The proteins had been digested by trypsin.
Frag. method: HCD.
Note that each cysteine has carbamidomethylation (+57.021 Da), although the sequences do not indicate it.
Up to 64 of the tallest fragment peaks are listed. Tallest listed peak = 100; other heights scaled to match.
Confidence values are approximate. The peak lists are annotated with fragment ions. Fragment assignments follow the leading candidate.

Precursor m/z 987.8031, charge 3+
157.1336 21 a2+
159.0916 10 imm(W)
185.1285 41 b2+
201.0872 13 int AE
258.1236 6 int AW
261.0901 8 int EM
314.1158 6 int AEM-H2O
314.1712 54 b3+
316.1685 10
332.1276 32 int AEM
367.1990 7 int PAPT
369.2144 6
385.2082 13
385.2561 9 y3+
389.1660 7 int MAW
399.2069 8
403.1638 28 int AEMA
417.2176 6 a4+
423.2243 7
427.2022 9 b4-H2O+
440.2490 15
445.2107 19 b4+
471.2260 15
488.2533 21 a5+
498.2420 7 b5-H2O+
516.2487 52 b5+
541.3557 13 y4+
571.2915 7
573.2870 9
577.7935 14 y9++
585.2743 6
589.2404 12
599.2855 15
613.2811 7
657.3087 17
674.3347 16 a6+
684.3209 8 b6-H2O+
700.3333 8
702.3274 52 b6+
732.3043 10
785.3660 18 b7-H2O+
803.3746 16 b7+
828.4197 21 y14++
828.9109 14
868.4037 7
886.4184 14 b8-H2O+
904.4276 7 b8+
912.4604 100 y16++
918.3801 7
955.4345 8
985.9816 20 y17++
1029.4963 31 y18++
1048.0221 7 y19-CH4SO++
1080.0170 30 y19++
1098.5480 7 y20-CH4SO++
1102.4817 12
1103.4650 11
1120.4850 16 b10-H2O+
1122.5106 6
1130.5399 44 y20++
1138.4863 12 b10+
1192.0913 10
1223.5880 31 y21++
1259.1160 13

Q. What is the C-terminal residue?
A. The residue is arginine (R).

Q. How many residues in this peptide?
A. 26 residues.

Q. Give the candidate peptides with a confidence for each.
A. LAEMAWTTSM(+15.99)PAPTTTTPEEEERPLR
Reliability: 99%

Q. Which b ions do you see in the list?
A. b2, b3, b4, b5, b6, b7, b8 and b10.

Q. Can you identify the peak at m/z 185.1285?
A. What appears at m/z 185.1285 is b2+, namely the first 2 residues (LA), charge 1+.

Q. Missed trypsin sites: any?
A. Missed sites: 0.